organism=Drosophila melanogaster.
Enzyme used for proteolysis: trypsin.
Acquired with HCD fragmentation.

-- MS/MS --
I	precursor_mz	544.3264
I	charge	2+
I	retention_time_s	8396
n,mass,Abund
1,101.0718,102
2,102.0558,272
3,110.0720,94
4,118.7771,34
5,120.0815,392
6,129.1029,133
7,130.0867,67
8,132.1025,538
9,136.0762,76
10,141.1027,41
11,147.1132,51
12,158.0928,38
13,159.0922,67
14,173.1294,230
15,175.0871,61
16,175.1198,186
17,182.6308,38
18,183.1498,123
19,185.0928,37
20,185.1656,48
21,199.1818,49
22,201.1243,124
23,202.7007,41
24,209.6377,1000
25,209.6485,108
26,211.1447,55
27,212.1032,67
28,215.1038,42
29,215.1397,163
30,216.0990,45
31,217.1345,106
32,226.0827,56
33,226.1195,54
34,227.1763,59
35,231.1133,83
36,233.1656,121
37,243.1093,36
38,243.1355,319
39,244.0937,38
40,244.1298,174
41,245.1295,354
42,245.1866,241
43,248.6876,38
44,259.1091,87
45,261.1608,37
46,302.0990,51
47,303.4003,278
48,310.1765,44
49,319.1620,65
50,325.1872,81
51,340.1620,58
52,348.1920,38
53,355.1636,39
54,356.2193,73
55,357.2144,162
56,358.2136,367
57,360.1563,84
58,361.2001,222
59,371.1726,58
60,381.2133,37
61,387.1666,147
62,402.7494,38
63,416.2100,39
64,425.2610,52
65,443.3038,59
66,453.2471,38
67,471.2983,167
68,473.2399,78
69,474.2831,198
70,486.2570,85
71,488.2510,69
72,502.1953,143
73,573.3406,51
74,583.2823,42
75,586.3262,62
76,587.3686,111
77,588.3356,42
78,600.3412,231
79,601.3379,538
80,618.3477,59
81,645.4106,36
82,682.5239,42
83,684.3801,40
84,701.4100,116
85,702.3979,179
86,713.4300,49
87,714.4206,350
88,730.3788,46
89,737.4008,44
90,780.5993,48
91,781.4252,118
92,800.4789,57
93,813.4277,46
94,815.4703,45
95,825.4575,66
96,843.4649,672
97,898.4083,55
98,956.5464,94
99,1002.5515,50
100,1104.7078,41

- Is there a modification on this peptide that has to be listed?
  No, none.

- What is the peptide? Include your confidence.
  KDPFILEIL (near certain)

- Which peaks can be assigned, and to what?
  102.06 → immonium E
120.08 → immonium F
132.10 → y1
226.12 → b2-H2O
227.18 → y2-H2O
244.13 → b2
245.19 → y2
356.22 → y3-H2O
358.21 → internal-PFI
360.16 → internal-DPF
471.30 → internal-PFIL
473.24 → internal-DPFI
488.25 → b4
573.34 → a5
600.34 → internal-PFILE
601.34 → b5
713.43 → internal-PFILEI
714.42 → b6
815.47 → a7
825.46 → b7-H2O
843.46 → b7
956.55 → b8

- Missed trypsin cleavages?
  After K1; 1 in total.